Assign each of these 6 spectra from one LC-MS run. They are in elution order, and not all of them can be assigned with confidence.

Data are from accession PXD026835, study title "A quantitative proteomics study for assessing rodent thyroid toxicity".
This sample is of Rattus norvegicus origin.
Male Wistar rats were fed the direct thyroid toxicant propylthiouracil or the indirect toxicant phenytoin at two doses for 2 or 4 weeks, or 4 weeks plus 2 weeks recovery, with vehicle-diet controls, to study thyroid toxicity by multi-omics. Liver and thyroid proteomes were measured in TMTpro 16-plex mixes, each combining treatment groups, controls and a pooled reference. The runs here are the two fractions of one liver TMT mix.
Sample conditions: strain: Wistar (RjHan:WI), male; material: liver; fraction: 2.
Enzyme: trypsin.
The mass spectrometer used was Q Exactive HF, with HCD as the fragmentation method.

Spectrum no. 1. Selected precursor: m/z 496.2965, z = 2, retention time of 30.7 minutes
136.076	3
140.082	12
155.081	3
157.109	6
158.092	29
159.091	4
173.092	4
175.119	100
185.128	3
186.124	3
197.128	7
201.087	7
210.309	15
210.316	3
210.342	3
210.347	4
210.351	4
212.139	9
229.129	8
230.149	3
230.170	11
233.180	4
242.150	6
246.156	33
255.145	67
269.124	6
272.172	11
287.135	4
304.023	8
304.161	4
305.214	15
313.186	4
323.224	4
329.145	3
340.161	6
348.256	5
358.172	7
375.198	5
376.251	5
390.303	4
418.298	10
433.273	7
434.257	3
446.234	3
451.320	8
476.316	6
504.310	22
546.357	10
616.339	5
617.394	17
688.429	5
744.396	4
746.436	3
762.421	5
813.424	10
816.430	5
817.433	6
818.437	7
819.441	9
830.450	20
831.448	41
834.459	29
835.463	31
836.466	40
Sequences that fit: {"(+304.21)-AGAIAER": "medium"}
Annotation:
- y1, 175.12
- y2, 304.16
- y3, 375.20
- y6, 616.34
- b1, 376.25
- b2, 433.27
- b3, 504.31
- b4, 617.39
- b5, 688.43
- y1-H2O, 157.11
- y1-NH3, 158.09
- y2-NH3, 287.14
- y3-NH3, 358.17
- a1, 348.26
- a3, 476.32
- int. GAI, 242.15
- int. GAIA, 313.19
- intact tag, 305.21

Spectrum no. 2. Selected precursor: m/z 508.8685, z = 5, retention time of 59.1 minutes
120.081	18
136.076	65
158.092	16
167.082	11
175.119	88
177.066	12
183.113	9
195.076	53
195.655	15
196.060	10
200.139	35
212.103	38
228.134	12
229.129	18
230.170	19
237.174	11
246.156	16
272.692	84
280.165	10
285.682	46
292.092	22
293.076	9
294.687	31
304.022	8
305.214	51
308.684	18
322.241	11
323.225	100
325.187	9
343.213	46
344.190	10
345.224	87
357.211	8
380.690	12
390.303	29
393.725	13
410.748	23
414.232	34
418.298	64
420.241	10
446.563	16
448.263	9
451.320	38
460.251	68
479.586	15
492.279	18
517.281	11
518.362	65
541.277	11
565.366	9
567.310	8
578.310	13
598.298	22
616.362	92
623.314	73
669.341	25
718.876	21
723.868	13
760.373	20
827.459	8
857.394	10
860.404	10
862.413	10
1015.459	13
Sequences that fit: unknown

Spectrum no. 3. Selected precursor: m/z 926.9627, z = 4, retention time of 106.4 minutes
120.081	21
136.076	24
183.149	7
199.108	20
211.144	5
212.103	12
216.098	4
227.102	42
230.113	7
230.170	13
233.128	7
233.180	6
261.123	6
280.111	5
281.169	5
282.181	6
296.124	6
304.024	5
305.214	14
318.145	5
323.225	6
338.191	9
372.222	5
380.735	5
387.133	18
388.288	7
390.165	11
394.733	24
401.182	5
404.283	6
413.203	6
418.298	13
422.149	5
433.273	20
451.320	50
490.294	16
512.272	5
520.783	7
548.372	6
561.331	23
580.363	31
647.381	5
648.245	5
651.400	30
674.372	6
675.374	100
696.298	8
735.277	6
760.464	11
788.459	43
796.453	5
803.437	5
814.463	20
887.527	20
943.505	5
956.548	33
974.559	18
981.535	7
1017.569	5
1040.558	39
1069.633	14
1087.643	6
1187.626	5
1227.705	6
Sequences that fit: no reliable match

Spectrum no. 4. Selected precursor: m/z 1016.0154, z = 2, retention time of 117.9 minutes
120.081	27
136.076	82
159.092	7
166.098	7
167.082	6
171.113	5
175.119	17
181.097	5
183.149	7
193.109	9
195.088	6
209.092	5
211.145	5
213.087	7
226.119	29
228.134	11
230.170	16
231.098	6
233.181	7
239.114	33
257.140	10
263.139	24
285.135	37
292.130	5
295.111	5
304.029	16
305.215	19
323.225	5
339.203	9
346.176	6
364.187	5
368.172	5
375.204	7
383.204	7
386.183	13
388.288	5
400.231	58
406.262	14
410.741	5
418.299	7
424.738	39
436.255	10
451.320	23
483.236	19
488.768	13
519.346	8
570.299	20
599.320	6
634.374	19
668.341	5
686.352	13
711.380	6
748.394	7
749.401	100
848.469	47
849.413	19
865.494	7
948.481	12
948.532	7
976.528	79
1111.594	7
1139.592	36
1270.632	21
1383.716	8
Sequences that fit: no confident match

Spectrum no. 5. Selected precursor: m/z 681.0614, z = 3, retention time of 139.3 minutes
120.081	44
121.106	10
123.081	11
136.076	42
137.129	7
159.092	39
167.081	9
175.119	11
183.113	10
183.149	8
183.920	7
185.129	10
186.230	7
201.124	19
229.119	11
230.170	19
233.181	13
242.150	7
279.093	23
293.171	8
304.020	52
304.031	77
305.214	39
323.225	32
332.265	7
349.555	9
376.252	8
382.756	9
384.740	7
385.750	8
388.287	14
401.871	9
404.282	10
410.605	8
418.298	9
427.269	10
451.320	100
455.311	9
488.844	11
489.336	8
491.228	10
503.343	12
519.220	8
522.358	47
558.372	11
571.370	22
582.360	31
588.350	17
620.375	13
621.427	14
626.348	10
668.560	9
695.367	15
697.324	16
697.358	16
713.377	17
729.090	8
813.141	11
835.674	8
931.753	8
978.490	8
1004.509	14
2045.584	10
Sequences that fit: not identified

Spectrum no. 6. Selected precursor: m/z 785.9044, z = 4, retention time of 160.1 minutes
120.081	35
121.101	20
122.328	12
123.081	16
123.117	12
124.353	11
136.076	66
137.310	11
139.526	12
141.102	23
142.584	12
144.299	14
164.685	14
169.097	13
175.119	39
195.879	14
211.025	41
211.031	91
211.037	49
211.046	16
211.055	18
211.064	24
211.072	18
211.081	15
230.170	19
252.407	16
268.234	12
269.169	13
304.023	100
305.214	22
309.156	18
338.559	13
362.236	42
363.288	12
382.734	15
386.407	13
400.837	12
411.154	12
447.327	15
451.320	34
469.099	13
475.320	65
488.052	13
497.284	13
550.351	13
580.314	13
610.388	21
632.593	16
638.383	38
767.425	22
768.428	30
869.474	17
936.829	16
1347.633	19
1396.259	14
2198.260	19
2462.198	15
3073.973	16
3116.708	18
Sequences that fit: no peptide assigned